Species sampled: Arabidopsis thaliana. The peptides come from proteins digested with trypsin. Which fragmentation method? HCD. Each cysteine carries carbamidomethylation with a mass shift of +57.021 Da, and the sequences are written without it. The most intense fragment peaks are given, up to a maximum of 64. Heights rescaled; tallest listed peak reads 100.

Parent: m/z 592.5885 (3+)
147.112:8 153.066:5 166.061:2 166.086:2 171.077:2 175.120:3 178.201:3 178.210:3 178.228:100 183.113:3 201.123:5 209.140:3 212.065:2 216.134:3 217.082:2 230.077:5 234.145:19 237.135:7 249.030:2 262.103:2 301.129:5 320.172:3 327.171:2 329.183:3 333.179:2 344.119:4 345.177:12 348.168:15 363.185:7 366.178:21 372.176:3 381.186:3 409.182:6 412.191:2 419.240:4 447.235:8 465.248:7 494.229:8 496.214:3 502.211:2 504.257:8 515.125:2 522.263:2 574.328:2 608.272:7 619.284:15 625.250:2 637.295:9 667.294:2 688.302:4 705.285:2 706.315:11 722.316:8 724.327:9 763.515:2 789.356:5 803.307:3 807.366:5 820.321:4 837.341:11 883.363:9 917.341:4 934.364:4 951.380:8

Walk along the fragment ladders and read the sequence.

Precursor m/z 592.5885 at 3+ works out to 1774.744 Da neutral mass.

y ions in order from the C-terminus, measured from water plus a proton (19.018):
y1 147.112: +128.094 = K
y2 234.145: +87.033 = S
y3 363.185: +129.040 = E
y4 494.229: +131.044 = M
y5 608.272: +114.043 = N
y6 722.316: +114.044 = N
y7 837.341: +115.025 = D
y8 951.380: +114.039 = N
The last y ion falls 824.37 short of MH+, which corresponds to residues not identified by this step

From a start of one proton (1.007), the b ions read from the N-terminal end:
b ion 366.178: +365.171 = residues not identified by this step
b ion 465.248: +99.070 = V
b ion 522.263: +57.015 = G
b ion 637.295: +115.032 = D
b ion 724.327: +87.032 = S

Given the precursor mass, the b ion at 724.327 and the y ion at 951.380 break bonds that are 101.05 apart: T

These singly charged ions give only part of the sequence: <365.171>VGDSTNDNNMESK.

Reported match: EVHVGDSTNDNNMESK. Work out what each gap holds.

365.171 Da is EVH, whose residues add up to 365.170.
Whole peptide: calculated 1774.743 Da, measured 1774.744.

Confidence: confident, 99%
Peaks accounted for:
147.11 y1
201.12 a2
209.14 internal VH-CO
216.13 y2-H2O
217.08 internal ES
230.08 internal ND
234.15 y2
237.14 internal VH
344.12 internal NDN
345.18 y3-H2O
348.17 b3-H2O
363.19 y3
366.18 b3
409.18 internal HVGD
447.24 b4-H2O
465.25 b4
494.23 y4
504.26 b5-H2O
522.26 b5
608.27 y5
619.28 b6-H2O
637.30 b6
705.29 y6-NH3
706.32 b7-H2O
722.32 y6
724.33 b7
807.37 b8-H2O
820.32 y7-NH3
837.34 y7
934.36 y8-NH3
951.38 y8